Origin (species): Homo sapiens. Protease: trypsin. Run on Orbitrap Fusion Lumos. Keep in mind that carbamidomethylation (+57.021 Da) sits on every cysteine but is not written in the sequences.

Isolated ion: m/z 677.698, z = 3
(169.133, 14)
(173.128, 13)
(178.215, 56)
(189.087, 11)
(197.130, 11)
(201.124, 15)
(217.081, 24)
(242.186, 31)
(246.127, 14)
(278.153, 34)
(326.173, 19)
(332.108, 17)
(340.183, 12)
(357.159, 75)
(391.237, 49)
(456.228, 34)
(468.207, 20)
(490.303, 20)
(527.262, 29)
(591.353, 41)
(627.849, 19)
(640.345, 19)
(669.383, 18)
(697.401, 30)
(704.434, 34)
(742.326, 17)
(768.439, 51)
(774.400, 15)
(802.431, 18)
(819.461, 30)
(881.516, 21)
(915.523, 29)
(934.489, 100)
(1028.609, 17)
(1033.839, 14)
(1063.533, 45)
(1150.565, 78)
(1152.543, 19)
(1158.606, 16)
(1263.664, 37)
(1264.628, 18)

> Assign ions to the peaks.
y8 934.49
y10 1150.57
int. PMQ 357.16
b7 768.44
y3 391.24
y9 1063.53
y5 591.35
y2 278.15
y6 704.43
int. PMQV 456.23
b2 242.19
b6 697.40
y7 819.46
int. PMQVA 527.26
int. SE 217.08
b8 881.52
y4 490.30
int. PMQVAL 640.35
y7-NH3 802.43
int. SED 332.11
int. LS 201.12
int. LS-CO 173.13
int. SE-CO 189.09

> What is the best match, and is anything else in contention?
LKPMQVALSEDDLTVLMK
Match probability: 0.99
Competing matches: none

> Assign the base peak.
m/z 934.489 = y8; the last 8 residues (DDLTVLMK), charge 1+.

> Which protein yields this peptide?
Intermembrane lipid transfer protein VPS13C (VPS13C, Q709C8), residues 1863 to 1880.